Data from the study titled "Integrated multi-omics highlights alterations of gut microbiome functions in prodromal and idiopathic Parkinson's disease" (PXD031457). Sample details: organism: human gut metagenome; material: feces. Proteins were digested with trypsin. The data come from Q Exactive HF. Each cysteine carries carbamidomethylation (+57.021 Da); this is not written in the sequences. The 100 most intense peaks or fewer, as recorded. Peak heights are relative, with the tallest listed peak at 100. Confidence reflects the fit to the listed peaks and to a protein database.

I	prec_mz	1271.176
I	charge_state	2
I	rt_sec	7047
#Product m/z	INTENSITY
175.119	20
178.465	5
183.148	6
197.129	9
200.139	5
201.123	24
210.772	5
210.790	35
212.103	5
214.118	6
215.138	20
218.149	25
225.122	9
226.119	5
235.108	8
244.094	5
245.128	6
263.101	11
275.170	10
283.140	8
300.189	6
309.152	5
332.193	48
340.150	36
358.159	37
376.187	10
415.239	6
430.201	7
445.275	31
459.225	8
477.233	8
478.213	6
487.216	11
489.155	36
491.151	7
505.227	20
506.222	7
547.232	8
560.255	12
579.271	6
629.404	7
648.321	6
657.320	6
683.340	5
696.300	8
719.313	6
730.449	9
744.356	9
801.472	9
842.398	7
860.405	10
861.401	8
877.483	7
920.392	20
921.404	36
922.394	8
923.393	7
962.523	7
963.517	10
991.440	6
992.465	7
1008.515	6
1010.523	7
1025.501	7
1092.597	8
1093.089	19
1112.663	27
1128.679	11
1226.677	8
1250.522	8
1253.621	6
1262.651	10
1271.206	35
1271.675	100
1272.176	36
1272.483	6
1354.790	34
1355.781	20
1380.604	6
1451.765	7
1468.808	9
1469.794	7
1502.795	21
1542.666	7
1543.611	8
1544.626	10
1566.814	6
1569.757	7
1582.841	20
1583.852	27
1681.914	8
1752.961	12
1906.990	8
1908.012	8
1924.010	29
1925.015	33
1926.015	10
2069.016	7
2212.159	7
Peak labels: 200.139: y2-H2O+; 201.123: y2-NH3+; 212.103: internal NP; 214.118: internal VN; 215.138: a2+; 218.149: y2+; 225.122: b2-H2O+; 235.108: internal DF-CO; 245.128: internal PF; 263.101: internal DF; 275.170: y3+; 332.193: y4+; 340.150: b3-H2O+; 358.159: b3+; 376.187: internal IDF; 445.275: y5+; 477.233: a4+; 487.216: b4-H2O+; 505.227: b4+; 629.404: y7+; 657.320: b6-H2O+; 842.398: b8-H2O+; 860.405: b8+; 962.523: y19++; 1092.597: y21++; 1128.679: y11+; 1262.651: prec-NH3++; 1354.790: y13+; 1451.765: y14-NH3+; 1468.808: y14+; 1569.757: b14+; 1582.841: y15+; 1583.852: y15+ isotope; 1681.914: y16+; 1752.961: y17+; 1906.990: y19-NH3+; 1924.010: y19+; 1925.015: y19+ isotope; 1926.015: y19+ 2nd isotope
Peptide call: EIDFLGNAVNNPERPFVAILGGAK, 0.99
Modified residues: none
Explained intensity: 45%
Backbone bonds with an ion: 15 of 23
Measured neutral mass: 2540.337 Da
Residues the ladder does not order: E1-D3, G6-N7, P12-E13, P15-V17, A18-I19, A23-K24